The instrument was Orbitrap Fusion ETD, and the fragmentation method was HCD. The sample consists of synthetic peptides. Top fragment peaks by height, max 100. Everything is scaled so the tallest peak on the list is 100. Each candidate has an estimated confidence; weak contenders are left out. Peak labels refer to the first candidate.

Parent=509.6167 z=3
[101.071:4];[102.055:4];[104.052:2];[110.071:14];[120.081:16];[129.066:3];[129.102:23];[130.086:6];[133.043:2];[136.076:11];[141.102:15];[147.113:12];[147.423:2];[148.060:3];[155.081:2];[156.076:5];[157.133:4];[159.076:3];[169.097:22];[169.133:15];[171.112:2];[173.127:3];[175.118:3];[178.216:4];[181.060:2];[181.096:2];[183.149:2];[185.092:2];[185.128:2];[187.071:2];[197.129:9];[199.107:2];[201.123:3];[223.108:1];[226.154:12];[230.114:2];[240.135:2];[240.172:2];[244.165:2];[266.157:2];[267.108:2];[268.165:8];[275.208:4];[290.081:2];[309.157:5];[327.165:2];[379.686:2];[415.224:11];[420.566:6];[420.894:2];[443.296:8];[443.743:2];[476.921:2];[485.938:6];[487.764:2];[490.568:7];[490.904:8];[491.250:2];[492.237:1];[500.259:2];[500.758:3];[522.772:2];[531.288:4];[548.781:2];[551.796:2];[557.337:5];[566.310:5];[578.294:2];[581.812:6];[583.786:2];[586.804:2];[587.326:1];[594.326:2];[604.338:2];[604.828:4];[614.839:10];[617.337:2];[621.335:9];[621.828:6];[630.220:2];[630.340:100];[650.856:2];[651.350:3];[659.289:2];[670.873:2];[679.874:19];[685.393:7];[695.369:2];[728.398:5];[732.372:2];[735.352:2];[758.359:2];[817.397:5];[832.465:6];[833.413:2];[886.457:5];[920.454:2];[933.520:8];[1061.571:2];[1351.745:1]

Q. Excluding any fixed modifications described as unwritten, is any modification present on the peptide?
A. Nope.

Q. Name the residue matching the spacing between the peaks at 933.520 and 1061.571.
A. Here the gap is 128.051, a match for glutamine (Q) with its residue mass of 128.059.

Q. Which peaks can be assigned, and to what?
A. 147.113 = y1 +K; 275.208 = y2 +K; 443.296 = y4 +PA; 557.337 = y5 +N; 685.393 = y6 +Q; 832.465 = y7 +F; 933.520 = y8 +T; 1061.571 = y9 +Q; 531.288 = y9^2; 581.812 = y10^2 +T; 630.340 = y11^2 +P; 420.566 = y11^3; 679.874 = y12^2 +V; 728.398 = y13^2 +P; 485.938 = y13^3; 169.097 = b2 +AP; 268.165 = b3 +V; 594.326 = b6 +PTQ; 695.369 = b7 +T; 129.102 = y1-H2O; 130.086 = y1-NH3; 522.772 = y9-NH3^2; 621.335 = y11-H2O^2; 621.828 = y11-NH3^2; 670.873 = y12-H2O^2; 141.102 = a2; 240.172 = a3; 169.133 = internal PV-CO; 171.112 = internal PT-CO; 181.096 = internal PT-H2O; 197.129 = internal PV; 199.107 = internal PT; 230.114 = internal TQ; 309.157 = internal PTQ-H2O; 327.165 = internal PTQ; 101.071 = imm(Q); 120.081 = imm(F); 420.894 = y11^3 iso1

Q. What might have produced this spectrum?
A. APVPTQTFQNPAKK
Certainty: confident, 99%
Other candidates: n/a